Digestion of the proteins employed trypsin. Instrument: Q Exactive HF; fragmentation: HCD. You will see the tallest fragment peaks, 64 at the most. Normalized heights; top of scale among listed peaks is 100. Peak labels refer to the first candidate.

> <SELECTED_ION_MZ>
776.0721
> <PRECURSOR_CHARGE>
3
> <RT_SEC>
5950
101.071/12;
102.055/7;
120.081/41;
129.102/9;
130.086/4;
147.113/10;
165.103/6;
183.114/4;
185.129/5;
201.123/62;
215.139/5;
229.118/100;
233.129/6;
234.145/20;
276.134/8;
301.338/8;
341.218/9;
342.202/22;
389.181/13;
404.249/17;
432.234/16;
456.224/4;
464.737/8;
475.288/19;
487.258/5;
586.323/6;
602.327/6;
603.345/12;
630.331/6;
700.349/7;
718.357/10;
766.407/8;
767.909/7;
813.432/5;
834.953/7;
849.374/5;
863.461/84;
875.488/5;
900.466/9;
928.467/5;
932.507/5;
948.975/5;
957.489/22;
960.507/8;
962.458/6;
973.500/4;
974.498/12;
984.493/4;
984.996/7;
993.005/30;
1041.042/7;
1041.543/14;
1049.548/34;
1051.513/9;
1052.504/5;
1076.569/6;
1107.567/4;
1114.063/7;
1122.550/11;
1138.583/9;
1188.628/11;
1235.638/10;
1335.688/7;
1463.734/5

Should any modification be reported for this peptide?
The answer is no.

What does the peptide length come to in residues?
Number of residues: 20.

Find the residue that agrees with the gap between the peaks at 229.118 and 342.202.
Observed difference: 113.084. Matching residue: leucine or isoleucine (L/I). Residue mass: 113.084.

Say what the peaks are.
147.113 is y1, 234.145 is y2, 404.249 is y4, 475.288 is y5, 603.345 is y6, 766.407 is y7, 863.461 is y8, 432.234 is y8++, 1138.583 is y10, 834.953 is y14++, 900.466 is y15++, 957.489 is y16++, 993.005 is y17++, 1049.548 is y18++, 1114.063 is y19++, 229.118 is b2, 342.202 is b3, 928.467 is b8, 464.737 is b8++, 1041.543 is b9, 1188.628 is b10, 1335.688 is b11, 1463.734 is b12, 129.102 is y1-H2O, 130.086 is y1-NH3, 586.323 is y6-NH3, 974.498 is y9-NH3, 487.258 is y9-H2O++, 948.975 is y16-NH3++, 984.493 is y17-NH3++, 1041.042 is y18-NH3++, 456.224 is b8-NH3++, 201.123 is a2, 185.129 is LA internal, 276.134 is FQ internal, 389.181 is QPY internal, 101.071 is imm(Q), 102.055 is imm(E), 120.081 is imm(F), 984.996 is y17-NH3++ 13C

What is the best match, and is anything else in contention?
* VELANMNRLFFQPYQAGLSK (confident, 99%)

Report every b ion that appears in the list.
b2, b3, b8, b9, b10, b11 and b12.

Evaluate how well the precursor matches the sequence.
Expected m/z 776.0719; deviation +0.2 ppm.

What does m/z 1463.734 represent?
Peak at m/z 1463.734, assigned b12: the first 12 residues (VELANMNRLFFQ), charge 1+.